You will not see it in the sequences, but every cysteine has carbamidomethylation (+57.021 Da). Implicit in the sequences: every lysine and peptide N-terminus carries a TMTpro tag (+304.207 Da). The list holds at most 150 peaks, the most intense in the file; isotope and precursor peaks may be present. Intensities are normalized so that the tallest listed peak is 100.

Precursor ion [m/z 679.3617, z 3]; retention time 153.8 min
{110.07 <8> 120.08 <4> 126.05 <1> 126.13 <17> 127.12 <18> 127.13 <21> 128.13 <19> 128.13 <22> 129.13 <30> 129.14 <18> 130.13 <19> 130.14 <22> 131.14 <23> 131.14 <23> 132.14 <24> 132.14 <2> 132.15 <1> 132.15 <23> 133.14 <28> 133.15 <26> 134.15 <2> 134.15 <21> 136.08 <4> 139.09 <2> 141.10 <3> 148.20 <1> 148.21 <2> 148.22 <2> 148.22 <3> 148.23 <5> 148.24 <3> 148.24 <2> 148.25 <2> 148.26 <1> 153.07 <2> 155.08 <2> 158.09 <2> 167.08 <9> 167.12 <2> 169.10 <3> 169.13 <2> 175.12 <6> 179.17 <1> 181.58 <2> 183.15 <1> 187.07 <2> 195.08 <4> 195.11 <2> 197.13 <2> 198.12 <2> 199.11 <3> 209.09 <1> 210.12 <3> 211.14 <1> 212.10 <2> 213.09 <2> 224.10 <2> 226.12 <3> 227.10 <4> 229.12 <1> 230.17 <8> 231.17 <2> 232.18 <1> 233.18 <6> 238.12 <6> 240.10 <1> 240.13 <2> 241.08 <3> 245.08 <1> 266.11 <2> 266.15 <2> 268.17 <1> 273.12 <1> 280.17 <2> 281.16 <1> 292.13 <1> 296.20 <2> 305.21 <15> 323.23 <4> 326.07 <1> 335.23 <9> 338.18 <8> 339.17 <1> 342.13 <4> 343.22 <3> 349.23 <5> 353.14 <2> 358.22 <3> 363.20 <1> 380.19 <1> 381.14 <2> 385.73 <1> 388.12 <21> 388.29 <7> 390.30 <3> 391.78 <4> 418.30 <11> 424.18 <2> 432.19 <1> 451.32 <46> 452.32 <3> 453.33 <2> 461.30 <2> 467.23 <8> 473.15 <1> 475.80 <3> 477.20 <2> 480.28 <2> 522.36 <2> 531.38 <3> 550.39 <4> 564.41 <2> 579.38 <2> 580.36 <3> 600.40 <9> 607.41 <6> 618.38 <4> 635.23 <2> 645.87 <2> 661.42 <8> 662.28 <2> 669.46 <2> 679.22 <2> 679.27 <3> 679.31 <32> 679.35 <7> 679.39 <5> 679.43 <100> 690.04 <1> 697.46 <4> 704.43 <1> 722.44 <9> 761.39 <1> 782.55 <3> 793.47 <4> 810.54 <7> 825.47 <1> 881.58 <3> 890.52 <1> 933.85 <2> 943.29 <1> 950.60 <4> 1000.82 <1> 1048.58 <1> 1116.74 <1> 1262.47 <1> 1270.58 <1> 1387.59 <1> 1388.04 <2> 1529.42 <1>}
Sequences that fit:
1) LIS[Phospho]PLAS[Phospho]PADGVK, 99%
PTMs: phosphorylation on S3 and phosphorylation on S7
Error: -1.0 ppm
Species: Homo sapiens
Order not fixed by the main ion series: S3-S7
Fragment ions:
y1	451.32
y2	550.39
y3	607.41
y4	722.44
y5	793.47
y6	890.52
b1	418.30
b2	531.38
y4-H2O	704.43
y7-H3PO4²⁺	480.28
b3-H3PO4	600.40
b4-H3PO4	697.46
b5-H3PO4	810.54
b6-H3PO4	881.58
b7-H3PO4	1048.58
a1	390.30
whole tag	305.21
reporter ion	126.13
reporter ion	127.12
reporter ion	127.13
reporter ion	128.13
reporter ion	128.13
reporter ion	129.13
reporter ion	129.14
reporter ion	130.13
reporter ion	130.14
reporter ion	131.14
reporter ion	131.14
reporter ion	132.14
reporter ion	132.14
reporter ion	132.15
reporter ion	132.15
reporter ion	133.14
reporter ion	133.15
reporter ion	134.15
reporter ion	134.15
y1 isotope	452.32
y1 2nd isotope	453.33

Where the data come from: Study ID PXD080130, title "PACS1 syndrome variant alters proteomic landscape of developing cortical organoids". The analysed material came from Homo sapiens. Sample details: material: cortical organoids. Protease for the digest: trypsin. Acquired on Orbitrap Fusion Lumos with HCD.